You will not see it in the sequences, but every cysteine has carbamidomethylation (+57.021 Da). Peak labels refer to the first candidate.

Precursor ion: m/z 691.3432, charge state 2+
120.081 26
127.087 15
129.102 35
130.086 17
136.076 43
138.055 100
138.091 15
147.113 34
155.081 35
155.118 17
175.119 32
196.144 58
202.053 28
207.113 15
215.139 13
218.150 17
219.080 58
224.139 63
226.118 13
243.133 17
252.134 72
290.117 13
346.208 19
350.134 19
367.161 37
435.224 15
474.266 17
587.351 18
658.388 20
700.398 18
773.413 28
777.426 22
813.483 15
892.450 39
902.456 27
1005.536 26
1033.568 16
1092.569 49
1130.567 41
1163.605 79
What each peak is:
175.119 y1
777.426 y6
892.450 y7
1005.536 y8
1092.569 y9
1163.605 y10
219.080 b2
290.117 b3
155.081 b2-CH4SO
226.118 b3-CH4SO
120.081 immonium F
Putative IDs:
  AM(ox)ASLDNEFVLR, 0.99
Calculated mass: 1380.6708 Da | Bond coverage: 6 of 11 | Source protein: Receptor-interacting serine/threonine-protein kinase 3 (RIPK3, Q9Y572) | Residues: 63-74 | Protein's organism: Homo sapiens | Measured neutral mass: 1380.672 Da | Residues whose order the peaks leave open: A1-M2, N7-L11

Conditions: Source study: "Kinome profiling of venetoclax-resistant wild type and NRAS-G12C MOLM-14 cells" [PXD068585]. The sample was sourced from Homo sapiens. Experimental condition: strain: MOLM-14; material: cells; genotype: NRAS G12C; extract: multiplexed kinase inhibitor bead enrichment. Proteins were subjected to digestion with trypsin. Instrument used: Q Exactive HF. Fragmentation used: HCD.